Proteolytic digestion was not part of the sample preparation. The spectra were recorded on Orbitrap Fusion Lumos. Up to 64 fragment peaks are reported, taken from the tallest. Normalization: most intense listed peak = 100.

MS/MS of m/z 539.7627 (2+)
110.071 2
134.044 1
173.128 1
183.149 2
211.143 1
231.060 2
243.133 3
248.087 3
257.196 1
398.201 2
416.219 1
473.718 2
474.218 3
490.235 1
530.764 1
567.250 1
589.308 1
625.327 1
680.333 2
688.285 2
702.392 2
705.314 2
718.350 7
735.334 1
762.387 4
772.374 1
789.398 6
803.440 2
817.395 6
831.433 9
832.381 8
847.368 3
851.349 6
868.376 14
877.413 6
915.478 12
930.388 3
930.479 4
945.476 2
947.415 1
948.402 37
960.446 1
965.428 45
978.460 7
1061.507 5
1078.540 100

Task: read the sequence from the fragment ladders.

Converting the precursor at m/z 539.7627 (2+) to neutral mass gives 1077.511 Da.

y ions, from the C-terminus, starting at water plus a proton (19.018):
y1 134.044: +115.026 = D
y2 248.087: +114.043 = N
y? 705.314: +457.227 = a gap, left open
y? 868.376: +163.062 = Y
y? 965.428: +97.052 = P
Intact peptide (MH+) less the final y ion: 113.09 = L/I

Start at 1.007 (a proton) and follow the b series from the N-terminus:
b2 211.143: +210.136 = maybe L/I + P; order not shown
b? 702.392: +491.249 = a gap, left open
b? 831.433: +129.041 = E
b? 945.476: +114.043 = N
(MH+ - H2O) less the final b ion: 115.03 = D

Between the cleavages of b 702.392 and y 705.314, by the precursor mass: 328.18 = a gap, left open

Combined: LPY[328.18]END. These steps give only the mass of each gap. L is written for L/I.

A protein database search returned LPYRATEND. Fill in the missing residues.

328.18: RAT, 328.186 by calculation
The whole peptide comes to 1077.509 Da, against 1077.511 measured.

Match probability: 0.99
Peaks accounted for: 134.044 -> y1 | 248.087 -> y2 | 705.314 -> y6 | 868.376 -> y7 | 965.428 -> y8 | 211.143 -> b2 | 702.392 -> b6 | 831.433 -> b7 | 416.219 -> b7^2 | 945.476 -> b8 | 231.060 -> y2-NH3 | 688.285 -> y6-NH3 | 851.349 -> y7-NH3 | 947.415 -> y8-H2O | 948.402 -> y8-NH3 | 474.218 -> y8-H2O^2 | 183.149 -> a2 | 803.440 -> a7 | 589.308 -> int PYRAT | 718.350 -> int PYRATE